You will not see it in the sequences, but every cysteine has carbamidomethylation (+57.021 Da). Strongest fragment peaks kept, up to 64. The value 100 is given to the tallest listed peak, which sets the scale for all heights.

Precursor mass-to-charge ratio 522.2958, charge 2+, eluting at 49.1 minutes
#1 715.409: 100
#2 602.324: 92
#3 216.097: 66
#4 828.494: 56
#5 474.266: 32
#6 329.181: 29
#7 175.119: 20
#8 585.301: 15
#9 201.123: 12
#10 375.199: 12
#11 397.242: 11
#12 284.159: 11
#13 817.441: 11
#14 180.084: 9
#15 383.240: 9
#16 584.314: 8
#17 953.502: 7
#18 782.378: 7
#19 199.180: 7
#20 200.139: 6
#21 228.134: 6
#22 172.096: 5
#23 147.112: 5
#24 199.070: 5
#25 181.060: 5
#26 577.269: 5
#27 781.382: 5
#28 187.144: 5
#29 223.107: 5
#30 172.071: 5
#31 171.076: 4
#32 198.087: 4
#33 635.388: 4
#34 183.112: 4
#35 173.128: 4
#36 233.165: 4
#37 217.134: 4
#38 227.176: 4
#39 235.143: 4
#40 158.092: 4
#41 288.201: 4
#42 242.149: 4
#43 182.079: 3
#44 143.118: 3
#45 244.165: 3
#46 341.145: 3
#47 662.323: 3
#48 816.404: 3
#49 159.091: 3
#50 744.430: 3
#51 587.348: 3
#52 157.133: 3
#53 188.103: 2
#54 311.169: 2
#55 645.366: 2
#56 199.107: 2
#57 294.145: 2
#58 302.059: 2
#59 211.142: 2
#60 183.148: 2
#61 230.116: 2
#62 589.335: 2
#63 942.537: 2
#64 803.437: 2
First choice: GASLQIEGLR (almost certain)
Calculated mass: 1042.5771 Da
Explained intensity: 51%
Bonds covered: 6 of 9
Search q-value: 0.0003
Protein: Protein turtle homolog A (IGSF9, Q9P2J2)
Organism: Homo sapiens
Precursor neutral mass: 1042.577 Da
Annotated peaks:
#1 715.409: 100 (y6)
#2 602.324: 92 (unknown)
#3 216.097: 66 (b3)
#4 828.494: 56 (y7)
#5 474.266: 32 (y4)
#6 329.181: 29 (b4)
#7 175.119: 20 (y1)
#8 585.301: 15 (unknown)
#9 201.123: 12 (int SL)
#10 375.199: 12 (unknown)
#11 397.242: 11 (unknown)
#12 284.159: 11 (unknown)
#13 817.441: 11 (unknown)
#14 180.084: 9 (unknown)
#15 383.240: 9 (unknown)
#16 584.314: 8 (unknown)
#17 953.502: 7 (unknown)
#18 782.378: 7 (unknown)
#19 199.180: 7 (unknown)
#20 200.139: 6 (unknown)
#21 228.134: 6 (unknown)
#22 172.096: 5 (unknown)
#23 147.112: 5 (unknown)
#24 199.070: 5 (unknown)
#25 181.060: 5 (unknown)
#26 577.269: 5 (unknown)
#27 781.382: 5 (unknown)
#28 187.144: 5 (unknown)
#29 223.107: 5 (unknown)
#30 172.071: 5 (unknown)
#31 171.076: 4 (unknown)
#32 198.087: 4 (b3-H2O)
#33 635.388: 4 (unknown)
#34 183.112: 4 (int SL-H2O)
#35 173.128: 4 (int SL-CO)
#36 233.165: 4 (unknown)
#37 217.134: 4 (unknown)
#38 227.176: 4 (unknown)
#39 235.143: 4 (unknown)
#40 158.092: 4 (y1-NH3)
#41 288.201: 4 (y2)
#42 242.149: 4 (int LQ)
#43 182.079: 3 (unknown)
#44 143.118: 3 (unknown)
#45 244.165: 3 (unknown)
#46 341.145: 3 (unknown)
#47 662.323: 3 (unknown)
#48 816.404: 3 (unknown)
#49 159.091: 3 (unknown)
#50 744.430: 3 (unknown)
#51 587.348: 3 (y5)
#52 157.133: 3 (unknown)
#53 188.103: 2 (a3)
#54 311.169: 2 (b4-H2O)
#55 645.366: 2 (unknown)
#56 199.107: 2 (unknown)
#57 294.145: 2 (unknown)
#58 302.059: 2 (unknown)
#59 211.142: 2 (unknown)
#60 183.148: 2 (unknown)
#61 230.116: 2 (unknown)
#62 589.335: 2 (unknown)
#63 942.537: 2 (unknown)
#64 803.437: 2 (unknown)

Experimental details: Organism(s): Homo sapiens. Sample conditions: material: kidney allograft glomeruli (laser-microdissected, FFPE). Digest: trypsin. These spectra were measured on Q Exactive.